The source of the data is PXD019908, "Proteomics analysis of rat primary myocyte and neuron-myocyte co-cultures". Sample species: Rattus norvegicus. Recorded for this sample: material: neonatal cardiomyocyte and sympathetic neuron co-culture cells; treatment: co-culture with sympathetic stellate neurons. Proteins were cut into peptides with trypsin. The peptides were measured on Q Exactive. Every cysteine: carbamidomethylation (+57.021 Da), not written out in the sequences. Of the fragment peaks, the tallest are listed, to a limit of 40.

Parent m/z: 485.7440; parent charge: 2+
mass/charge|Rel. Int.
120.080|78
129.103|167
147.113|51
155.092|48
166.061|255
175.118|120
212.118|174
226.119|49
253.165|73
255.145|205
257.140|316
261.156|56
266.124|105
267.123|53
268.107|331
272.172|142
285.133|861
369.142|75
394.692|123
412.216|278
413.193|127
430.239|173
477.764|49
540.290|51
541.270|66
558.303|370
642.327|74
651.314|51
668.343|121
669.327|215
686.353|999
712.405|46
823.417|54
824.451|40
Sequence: FHQQGTPR (firm)
PTMs: none
Error: -4.8 ppm
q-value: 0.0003
Order not shown by the fragments: G5-T6
Annotated peaks: Imm-F at 120.080; y1 at 175.118; y2-NH3 at 255.145; a2 at 257.140; int(HQ) at 266.124; b2-H2O at 267.123; y2 at 272.172; b2 at 285.133; y7++ at 412.216; b3 at 413.193; y4 at 430.239; y5-H2O at 540.290; y5-NH3 at 541.270; y5 at 558.303; y6-H2O at 668.343; y6-NH3 at 669.327; y6 at 686.353; y7 at 823.417